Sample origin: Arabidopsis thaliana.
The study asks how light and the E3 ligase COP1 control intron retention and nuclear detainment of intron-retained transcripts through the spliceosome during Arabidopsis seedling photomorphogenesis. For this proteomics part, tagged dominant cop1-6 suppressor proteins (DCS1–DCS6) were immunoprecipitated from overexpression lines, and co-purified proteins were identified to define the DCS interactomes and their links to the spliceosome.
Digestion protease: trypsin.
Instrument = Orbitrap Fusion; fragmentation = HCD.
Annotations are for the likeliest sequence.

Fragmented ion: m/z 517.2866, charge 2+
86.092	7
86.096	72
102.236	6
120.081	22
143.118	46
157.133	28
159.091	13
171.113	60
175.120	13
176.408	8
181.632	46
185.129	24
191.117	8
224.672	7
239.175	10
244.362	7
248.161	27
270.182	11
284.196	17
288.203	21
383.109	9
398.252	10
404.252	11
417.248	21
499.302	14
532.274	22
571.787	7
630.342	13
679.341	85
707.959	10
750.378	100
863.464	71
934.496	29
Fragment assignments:
86.096 immonium L/I
120.081 immonium F
143.118 a2
157.133 internal AL-28
171.113 b2
175.120 y1
185.129 internal AL
284.196 b3
288.203 y2
417.248 y3
532.274 y4
679.341 y5
750.378 y6
863.464 y7
934.496 y8
Interpretation: VALAFDEIR
Certainty: 0.99
Chemical formula: C47H76N12O14 | Calculated mass: 1032.5604 Da | Precursor error: -1.7 ppm | Share of listed intensity explained: 74% | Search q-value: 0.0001 | Cleavage: one end was not made by the enzyme | Stretches of unproven order: none